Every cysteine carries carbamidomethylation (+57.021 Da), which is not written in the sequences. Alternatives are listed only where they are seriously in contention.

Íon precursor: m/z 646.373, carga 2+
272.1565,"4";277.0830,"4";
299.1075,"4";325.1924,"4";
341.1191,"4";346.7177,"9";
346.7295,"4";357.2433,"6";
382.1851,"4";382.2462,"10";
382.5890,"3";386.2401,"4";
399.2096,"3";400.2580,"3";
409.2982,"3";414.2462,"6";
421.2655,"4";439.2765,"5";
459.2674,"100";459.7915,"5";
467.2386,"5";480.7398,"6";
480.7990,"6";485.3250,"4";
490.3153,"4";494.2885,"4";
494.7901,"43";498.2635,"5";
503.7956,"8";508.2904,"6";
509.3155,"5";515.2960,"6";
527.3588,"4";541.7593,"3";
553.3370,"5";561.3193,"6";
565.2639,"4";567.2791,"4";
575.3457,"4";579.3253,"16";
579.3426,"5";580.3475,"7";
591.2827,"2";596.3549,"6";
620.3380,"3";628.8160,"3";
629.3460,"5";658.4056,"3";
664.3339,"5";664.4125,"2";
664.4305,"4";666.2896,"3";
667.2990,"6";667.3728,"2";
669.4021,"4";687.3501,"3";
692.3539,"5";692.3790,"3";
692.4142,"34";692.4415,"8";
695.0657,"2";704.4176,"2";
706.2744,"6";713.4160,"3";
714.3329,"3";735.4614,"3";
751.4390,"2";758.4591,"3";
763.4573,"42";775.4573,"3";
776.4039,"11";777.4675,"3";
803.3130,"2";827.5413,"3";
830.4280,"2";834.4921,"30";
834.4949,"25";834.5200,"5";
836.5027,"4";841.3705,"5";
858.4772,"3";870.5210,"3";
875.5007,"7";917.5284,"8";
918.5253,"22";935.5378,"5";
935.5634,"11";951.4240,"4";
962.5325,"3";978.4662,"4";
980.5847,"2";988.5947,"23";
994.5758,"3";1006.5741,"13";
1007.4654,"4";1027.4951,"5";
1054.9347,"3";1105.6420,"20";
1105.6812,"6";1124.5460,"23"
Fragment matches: 713.4160 y8; 421.2655 b4; 508.2904 b5; 579.3253 b6; 692.4142 b7; 763.4573 b8; 834.4921 b9; 935.5378 b10; 1006.5741 b11; 503.7956 b11++; 1105.6420 b12; 561.3193 b6-H2O; 917.5284 b10-H2O; 459.2674 b10-H2O++; 494.7901 b11-H2O++; 735.4614 a8
Rank 1: HAIVSAIAATAVPA
Match confidence: very strong, 99%
Close rivals: nothing close
Theoretical neutral mass: 1290.7296 Da | Intensity explained: 44% | Precursor neutral mass: 1290.731 Da

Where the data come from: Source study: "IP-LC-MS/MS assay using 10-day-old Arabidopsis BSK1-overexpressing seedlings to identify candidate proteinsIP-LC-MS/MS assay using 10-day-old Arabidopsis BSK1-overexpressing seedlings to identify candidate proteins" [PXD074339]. Organism of origin: Arabidopsis thaliana. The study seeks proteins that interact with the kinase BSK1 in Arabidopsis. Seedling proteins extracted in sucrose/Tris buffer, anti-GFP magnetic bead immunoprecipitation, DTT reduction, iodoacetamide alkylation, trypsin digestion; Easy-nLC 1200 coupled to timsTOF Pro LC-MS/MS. Proteins were subjected to digestion with trypsin. The mass spectrometer used was timsTOF Pro, with CID as the fragmentation method.